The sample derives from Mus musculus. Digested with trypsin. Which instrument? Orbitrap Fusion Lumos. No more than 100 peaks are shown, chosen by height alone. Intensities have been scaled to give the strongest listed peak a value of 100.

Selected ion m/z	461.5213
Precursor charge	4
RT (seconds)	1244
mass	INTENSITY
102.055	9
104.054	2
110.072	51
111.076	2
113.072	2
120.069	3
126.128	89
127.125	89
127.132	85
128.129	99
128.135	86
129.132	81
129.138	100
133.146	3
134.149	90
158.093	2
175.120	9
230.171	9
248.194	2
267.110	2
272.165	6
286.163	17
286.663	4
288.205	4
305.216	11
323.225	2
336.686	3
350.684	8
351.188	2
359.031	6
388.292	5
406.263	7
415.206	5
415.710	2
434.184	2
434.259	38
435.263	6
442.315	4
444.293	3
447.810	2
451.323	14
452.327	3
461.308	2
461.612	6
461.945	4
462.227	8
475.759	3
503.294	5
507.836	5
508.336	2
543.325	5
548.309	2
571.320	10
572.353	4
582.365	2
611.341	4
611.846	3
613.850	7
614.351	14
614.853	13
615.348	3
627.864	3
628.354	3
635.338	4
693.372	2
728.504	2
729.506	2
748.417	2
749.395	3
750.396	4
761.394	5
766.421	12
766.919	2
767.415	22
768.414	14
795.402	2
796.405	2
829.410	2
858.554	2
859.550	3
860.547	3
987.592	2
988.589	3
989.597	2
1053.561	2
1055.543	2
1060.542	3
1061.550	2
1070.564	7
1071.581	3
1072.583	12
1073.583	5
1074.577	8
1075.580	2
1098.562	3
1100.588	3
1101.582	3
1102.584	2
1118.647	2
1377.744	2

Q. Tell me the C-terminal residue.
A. It is lysine (K).

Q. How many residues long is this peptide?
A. Residue count: 7.

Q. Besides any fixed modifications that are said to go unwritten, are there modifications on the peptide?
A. Affirmative: a TMTpro tag on the N-terminus, a TMTpro tag on K6 and a TMTpro tag on K7.

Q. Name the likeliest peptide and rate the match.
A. [TMTpro]-EHEEMK[TMTpro]K[TMTpro]
Confidence: high, 99%

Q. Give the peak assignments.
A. 451.323 y1, 442.315 y2 2+, 507.836 y3 2+, 572.353 y4 2+, 434.259 b1, 571.320 b2, 286.163 b2 2+, 350.684 b3 2+, 829.410 b4, 415.206 b4 2+, 406.263 a1, 543.325 a2, 102.055 immonium E, 104.054 immonium M, 110.072 immonium H, 305.216 cleaved tag, 126.128 reporter ion, 127.125 reporter ion, 127.132 reporter ion, 128.129 reporter ion, 128.135 reporter ion, 129.132 reporter ion, 129.138 reporter ion, 133.146 reporter ion, 134.149 reporter ion, 111.076 immonium H M+1, 286.663 b2 2+ M+1, 351.188 b3 2+ M+1, 415.710 b4 2+ M+1, 435.263 b1 M+1, 452.327 y1 M+1, 508.336 y3 2+ M+1

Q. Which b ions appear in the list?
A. b1, b2, b3 and b4.

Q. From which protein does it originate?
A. Palmdelphin (Palmd, Q3UVT7), residues 60 to 66.

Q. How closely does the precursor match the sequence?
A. Error +3.8 ppm vs. calculated m/z 461.5196.

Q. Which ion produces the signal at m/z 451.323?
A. The peak at m/z 451.323 comes from y1, that is, the last residue (K), charge 1+.